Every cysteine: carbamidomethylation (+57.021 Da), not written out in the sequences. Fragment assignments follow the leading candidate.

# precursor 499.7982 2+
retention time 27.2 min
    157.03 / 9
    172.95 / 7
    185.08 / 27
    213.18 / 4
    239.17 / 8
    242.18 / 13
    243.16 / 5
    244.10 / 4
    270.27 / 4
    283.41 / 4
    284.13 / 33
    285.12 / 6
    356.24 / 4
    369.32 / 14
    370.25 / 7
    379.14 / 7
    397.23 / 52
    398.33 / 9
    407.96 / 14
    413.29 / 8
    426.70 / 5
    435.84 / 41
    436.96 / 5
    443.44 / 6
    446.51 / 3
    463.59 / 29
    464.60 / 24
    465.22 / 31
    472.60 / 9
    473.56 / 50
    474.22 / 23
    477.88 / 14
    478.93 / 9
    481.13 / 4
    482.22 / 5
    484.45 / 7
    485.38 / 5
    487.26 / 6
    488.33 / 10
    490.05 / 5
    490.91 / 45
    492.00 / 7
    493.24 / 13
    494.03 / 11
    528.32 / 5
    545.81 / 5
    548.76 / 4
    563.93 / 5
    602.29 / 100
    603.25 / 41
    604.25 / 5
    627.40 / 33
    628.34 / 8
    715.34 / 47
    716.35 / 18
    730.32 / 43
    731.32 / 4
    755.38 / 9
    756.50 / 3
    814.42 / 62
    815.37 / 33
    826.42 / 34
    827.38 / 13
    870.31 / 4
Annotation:
y6: 602.29
y8: 814.42
b4: 397.23
y7: 715.34
precursor-H2O++: 490.91
y6 M+1: 603.25
b3: 284.13
y8 M+1: 815.37
b2: 185.08
y7 M+1: 716.35
y8++: 407.96
a4: 369.32
b4 M+1: 398.33
a2: 157.03
b4-H2O: 379.14
y5-H2O: 487.26
Proposed peptide: ALVIPGSVDK
Est. probability: 99%
Next best: nothing close
Modified residues: none; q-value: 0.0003; Neutral mass: 997.582 Da; Stretches of unproven order: A1-L2, P5-K10

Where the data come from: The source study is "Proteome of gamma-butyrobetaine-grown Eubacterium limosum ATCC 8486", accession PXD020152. organism=Eubacterium limosum. Sample conditions: strain: ATCC 8486; genome: CP019962.1; material: cells; treatment: gamma-butyrobetaine as growth substrate; dose: 50 mM; medium: defined anaerobic low salt medium. The proteins were cleaved with trypsin. Measured on Orbitrap Fusion. Expect fragment mass errors of up to 0.5 m/z.